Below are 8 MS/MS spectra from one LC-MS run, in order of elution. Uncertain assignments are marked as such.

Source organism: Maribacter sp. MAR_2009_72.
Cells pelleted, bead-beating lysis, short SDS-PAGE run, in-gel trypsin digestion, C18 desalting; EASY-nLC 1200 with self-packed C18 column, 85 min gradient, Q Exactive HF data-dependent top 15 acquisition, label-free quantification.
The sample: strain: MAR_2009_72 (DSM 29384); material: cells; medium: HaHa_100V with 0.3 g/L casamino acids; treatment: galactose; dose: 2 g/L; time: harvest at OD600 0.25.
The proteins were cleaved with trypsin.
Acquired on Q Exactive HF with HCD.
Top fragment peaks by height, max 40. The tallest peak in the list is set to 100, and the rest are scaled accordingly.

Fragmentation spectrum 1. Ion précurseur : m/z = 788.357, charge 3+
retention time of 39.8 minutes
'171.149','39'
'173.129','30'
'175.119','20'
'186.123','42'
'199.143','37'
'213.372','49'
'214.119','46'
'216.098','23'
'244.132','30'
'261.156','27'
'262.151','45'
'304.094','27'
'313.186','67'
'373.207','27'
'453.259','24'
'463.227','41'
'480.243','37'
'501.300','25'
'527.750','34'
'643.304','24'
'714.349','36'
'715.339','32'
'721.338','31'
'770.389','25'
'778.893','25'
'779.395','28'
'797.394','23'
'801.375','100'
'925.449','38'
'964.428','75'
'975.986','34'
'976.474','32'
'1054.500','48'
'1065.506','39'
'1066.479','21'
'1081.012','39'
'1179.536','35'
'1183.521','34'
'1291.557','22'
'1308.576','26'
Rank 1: RPAQTQN(deam)QEENTYSAYFGEK isolated at M+1
Certainty: 0.75
Lower-ranked matches: RPAQTQ(deam)NQEENTYSAYFGEK isolated at M+1 (0.15)
Matched peaks for the first candidate: [(216.098, "int(NT)"), (453.259, "b4"), (463.227, "b8^2+"), (480.243, "y4"), (527.750, "b9^2+"), (643.304, "y5"), (714.349, "y6"), (779.395, "b7-H2O"), (797.394, "b7"), (801.375, "y7"), (925.449, "b8"), (964.428, "y8"), (1054.500, "b9"), (1065.506, "y9"), (1179.536, "y10"), (1183.521, "b10"), (1291.557, "y11-NH3"), (1308.576, "y11")]

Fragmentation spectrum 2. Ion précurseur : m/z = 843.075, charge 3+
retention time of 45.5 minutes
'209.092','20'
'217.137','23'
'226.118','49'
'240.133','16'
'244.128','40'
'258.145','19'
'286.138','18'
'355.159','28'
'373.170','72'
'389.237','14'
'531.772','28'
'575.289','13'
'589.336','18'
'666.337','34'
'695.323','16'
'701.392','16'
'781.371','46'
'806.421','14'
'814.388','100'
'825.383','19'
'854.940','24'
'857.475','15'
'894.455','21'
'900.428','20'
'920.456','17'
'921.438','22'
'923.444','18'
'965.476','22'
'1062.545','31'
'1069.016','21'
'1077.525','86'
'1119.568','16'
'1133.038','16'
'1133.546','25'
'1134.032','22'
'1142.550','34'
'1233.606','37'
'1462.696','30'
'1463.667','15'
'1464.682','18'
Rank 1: DKEPSGIHTVNDGGGPAIDNYLEK isolated at M+1
Certainty: 0.99
Calculated mass: 2525.2034 Da
Order not shown by the fragments: D1-K2, P4-I7, H8-T9, N11-D12, P16-A17, N20-Y21, L22-K24
Matched peaks: [(226.118, "b2-H2O"), (244.128, "b2"), (258.145, "y2-H2O"), (355.159, "b3-H2O"), (373.170, "b3"), (389.237, "y3"), (531.772, "y9^2+"), (666.337, "y5"), (695.323, "b14-H2O^2+"), (781.371, "y6"), (894.455, "y7"), (900.428, "y17^2+"), (965.476, "b9"), (1062.545, "y9"), (1069.016, "y21-NH3^2+"), (1077.525, "y21^2+"), (1119.568, "y10"), (1133.038, "y22-H2O^2+"), (1133.546, "y22-NH3^2+"), (1233.606, "y12"), (1462.696, "y14"), (1464.682, "b15")]

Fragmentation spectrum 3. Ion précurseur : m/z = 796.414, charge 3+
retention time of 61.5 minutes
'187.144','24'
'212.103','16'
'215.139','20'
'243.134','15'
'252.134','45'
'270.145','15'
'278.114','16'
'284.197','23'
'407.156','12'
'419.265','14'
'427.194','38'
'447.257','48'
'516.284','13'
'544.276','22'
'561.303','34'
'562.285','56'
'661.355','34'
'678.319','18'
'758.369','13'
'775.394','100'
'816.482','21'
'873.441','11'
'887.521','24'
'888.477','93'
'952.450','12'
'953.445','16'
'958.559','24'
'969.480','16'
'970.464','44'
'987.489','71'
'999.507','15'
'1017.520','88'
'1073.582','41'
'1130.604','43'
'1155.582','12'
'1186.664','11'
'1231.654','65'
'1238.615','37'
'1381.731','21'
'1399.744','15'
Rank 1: LGIYNPNTNPATIELNVDNSVK isolated at M+1
Certainty: 0.99
Calculated mass: 2385.2176 Da
Order not shown by the fragments: L1-I3, P6-T8, P10-A11, D18-K22
Matched peaks: [(187.144, "int(TI-CO)"), (212.103, "int(NP)"), (215.139, "int(TI)"), (243.134, "int(IE)"), (252.134, "int(PAT-H2O)"), (270.145, "int(PAT)"), (278.114, "int(YN)"), (284.197, "b3"), (419.265, "a4"), (427.194, "int(NPNT)"), (447.257, "b4"), (544.276, "b5-NH3"), (561.303, "b5"), (562.285, "y5"), (661.355, "y6"), (758.369, "y7-NH3"), (775.394, "y7"), (873.441, "b8"), (888.477, "y8"), (969.480, "b9-H2O"), (970.464, "b9-NH3"), (987.489, "b9"), (999.507, "y9-H2O"), (1017.520, "y9"), (1130.604, "y10"), (1155.582, "b11"), (1231.654, "y11"), (1238.615, "b12-H2O"), (1381.731, "y13-H2O"), (1399.744, "y13")]

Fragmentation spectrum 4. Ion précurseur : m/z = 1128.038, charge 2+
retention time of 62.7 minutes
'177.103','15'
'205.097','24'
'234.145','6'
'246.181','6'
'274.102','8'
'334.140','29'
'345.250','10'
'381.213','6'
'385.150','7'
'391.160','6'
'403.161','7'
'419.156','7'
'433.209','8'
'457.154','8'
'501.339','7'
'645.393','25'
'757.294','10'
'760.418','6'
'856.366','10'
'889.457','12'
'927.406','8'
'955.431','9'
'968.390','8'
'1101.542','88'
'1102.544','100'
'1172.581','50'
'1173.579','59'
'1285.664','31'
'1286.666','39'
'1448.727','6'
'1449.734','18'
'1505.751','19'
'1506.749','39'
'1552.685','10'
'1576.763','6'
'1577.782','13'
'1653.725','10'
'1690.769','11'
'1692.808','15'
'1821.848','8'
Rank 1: GFEVEDAGYLAPDEDGSGVVVK isolated at M+2
Certainty: 0.99
Calculated mass: 2252.0485 Da
Order not shown by the fragments: G1-F2, E5-A7, P12-D13, G16-S17, G18-V19, V21-K22
Matched peaks: [(177.103, "a2"), (205.097, "b2"), (246.181, "y2"), (334.140, "b3"), (345.250, "y3"), (433.209, "b4"), (457.154, "int(PDED)"), (501.339, "y5"), (645.393, "y7"), (760.418, "y8"), (889.457, "y9"), (1101.542, "y11"), (1102.544, "y11 13C"), (1172.581, "y12"), (1173.579, "y12 13C"), (1285.664, "y13"), (1286.666, "y13 13C"), (1448.727, "y14"), (1449.734, "y14 13C"), (1505.751, "y15"), (1506.749, "y15 13C")]

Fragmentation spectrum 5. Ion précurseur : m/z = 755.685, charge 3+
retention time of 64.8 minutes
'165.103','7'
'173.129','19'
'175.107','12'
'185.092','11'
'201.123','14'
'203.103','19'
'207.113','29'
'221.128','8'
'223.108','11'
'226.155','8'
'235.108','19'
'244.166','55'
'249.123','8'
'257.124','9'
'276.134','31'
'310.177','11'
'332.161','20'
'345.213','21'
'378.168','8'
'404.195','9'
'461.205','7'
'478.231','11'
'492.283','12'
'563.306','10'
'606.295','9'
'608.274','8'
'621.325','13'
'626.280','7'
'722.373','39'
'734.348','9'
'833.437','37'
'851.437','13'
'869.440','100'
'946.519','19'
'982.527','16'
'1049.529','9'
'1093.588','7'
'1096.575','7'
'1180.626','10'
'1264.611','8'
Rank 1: TTFQQQGM(ox)DNNIFTEFTPK isolated at M+2
Certainty: 0.98
Calculated mass: 2262.0263 Da
Order not shown by the fragments: F3-Q4, G7-N10, P18-K19
Matched peaks: [(175.107, "a2"), (185.092, "b2-H2O"), (203.103, "b2"), (221.128, "int(TF-CO)"), (226.155, "y2-H2O"), (244.166, "y2"), (249.123, "int(TF)"), (257.124, "int(QQ)"), (276.134, "int(FQ)"), (332.161, "b3-H2O"), (345.213, "y3"), (378.168, "int(FTE)"), (404.195, "int(FQQ)"), (461.205, "b4-NH3"), (478.231, "b4"), (492.283, "y4"), (606.295, "b5"), (621.325, "y5"), (722.373, "y6"), (734.348, "b6"), (851.437, "y7-H2O"), (869.440, "y7"), (982.527, "y8"), (1096.575, "y9")]

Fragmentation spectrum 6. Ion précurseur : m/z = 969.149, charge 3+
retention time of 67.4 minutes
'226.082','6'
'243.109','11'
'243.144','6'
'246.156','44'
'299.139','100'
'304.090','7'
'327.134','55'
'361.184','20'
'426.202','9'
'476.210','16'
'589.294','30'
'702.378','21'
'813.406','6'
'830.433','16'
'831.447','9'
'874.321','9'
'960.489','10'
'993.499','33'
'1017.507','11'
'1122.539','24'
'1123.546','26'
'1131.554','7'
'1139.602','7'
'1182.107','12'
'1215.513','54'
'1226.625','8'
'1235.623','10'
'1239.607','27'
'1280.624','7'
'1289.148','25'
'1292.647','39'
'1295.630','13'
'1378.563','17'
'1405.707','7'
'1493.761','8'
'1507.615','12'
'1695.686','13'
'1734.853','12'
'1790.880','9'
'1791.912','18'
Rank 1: YYVDTDIN(deam)KGPGSSIGLEYQILDDAR isolated at M+2
Certainty: 0.90
Calculated mass: 2902.3872 Da
Order not shown by the fragments: D6-I7, N8-K9, G10-I15, A25-R26
Matched peaks: [(246.156, "y2"), (299.139, "a2"), (327.134, "b2"), (361.184, "y3"), (426.202, "b3"), (476.210, "y4"), (589.294, "y5"), (702.378, "y6"), (813.406, "y7-NH3"), (830.433, "y7"), (993.499, "y8"), (1017.507, "y19^2+"), (1122.539, "y9"), (1123.546, "y9 13C"), (1131.554, "y21^2+"), (1182.107, "y22^2+"), (1235.623, "y10"), (1239.607, "y23^2+"), (1280.624, "y24-NH3^2+"), (1289.148, "y24^2+"), (1292.647, "y11"), (1790.880, "y17")]

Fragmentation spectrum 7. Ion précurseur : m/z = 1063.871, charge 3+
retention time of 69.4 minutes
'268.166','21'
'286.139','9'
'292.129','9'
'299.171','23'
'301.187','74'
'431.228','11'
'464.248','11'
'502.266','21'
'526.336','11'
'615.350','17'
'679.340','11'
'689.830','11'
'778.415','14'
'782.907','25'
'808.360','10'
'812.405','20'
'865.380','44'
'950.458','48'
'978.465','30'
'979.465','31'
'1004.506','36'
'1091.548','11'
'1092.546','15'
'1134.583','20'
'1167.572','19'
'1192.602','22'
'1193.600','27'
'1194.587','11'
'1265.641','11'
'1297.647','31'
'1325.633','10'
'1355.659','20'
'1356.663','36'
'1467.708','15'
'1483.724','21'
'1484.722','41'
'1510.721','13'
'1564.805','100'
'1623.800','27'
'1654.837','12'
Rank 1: NAIKVDTFDYQTNIPGIYAIGDVNTYPGK isolated at M+2
Certainty: 0.90
Calculated mass: 3186.5873 Da
Order not shown by the fragments: N1-I3, K4-V5, D6-D9, Q11-N13, P15-I17, A19-I20, G21-D22, N24-T25, P27-K29
Matched peaks: [(268.166, "int(IPG)"), (286.139, "int(IGD)"), (292.129, "int(YQ)"), (299.171, "b3"), (301.187, "y3"), (431.228, "int(PGIY)"), (464.248, "y4"), (502.266, "int(PGIYA)"), (526.336, "b5"), (615.350, "int(PGIYAI)"), (679.340, "y6"), (689.830, "b12-H2O^2+"), (778.415, "y7"), (782.907, "y15^2+"), (812.405, "b14^2+"), (950.458, "y9"), (1004.506, "b9"), (1092.546, "y20^2+"), (1134.583, "y11"), (1167.572, "b10"), (1297.647, "y12"), (1483.724, "b27-H2O^2+"), (1510.721, "b13"), (1564.805, "y15"), (1623.800, "b14")]

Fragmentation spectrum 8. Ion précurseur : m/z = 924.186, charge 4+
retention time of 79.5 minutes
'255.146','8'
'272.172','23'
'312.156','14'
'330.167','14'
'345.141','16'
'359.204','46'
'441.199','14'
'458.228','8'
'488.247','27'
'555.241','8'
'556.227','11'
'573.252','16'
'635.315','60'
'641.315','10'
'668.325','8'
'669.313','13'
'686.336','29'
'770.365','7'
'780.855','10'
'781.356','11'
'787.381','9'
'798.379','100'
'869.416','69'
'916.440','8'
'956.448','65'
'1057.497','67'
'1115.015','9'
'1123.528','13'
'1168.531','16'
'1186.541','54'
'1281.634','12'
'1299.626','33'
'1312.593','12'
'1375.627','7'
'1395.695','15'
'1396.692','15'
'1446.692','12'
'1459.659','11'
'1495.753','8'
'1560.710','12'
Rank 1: DLTENITFSSNNSATHSLQNAFLETSAYFESPR isolated at M+2
Certainty: 0.85
Calculated mass: 3690.7074 Da
Order not shown by the fragments: D1-T3, E4-N5, F8-A21, P32-R33
Matched peaks: [(255.146, "y2-NH3"), (272.172, "y2"), (312.156, "b3-H2O"), (330.167, "b3"), (345.141, "int(TEN)"), (359.204, "y3"), (441.199, "b4-H2O"), (458.228, "int(LTEN)"), (488.247, "y4"), (555.241, "b5-H2O"), (556.227, "b5-NH3"), (573.252, "b5"), (635.315, "y5"), (641.315, "y11-H2O^2+"), (668.325, "b6-H2O"), (669.313, "b6-NH3"), (686.336, "b6"), (770.365, "b7-NH3"), (781.356, "y6-NH3"), (787.381, "b7"), (798.379, "y6"), (869.416, "y7"), (916.440, "b8-H2O"), (956.448, "y8"), (1057.497, "y9"), (1115.015, "b21-NH3^2+"), (1123.528, "b21^2+"), (1168.531, "y10-H2O"), (1186.541, "y10"), (1299.626, "y11"), (1446.692, "y12")]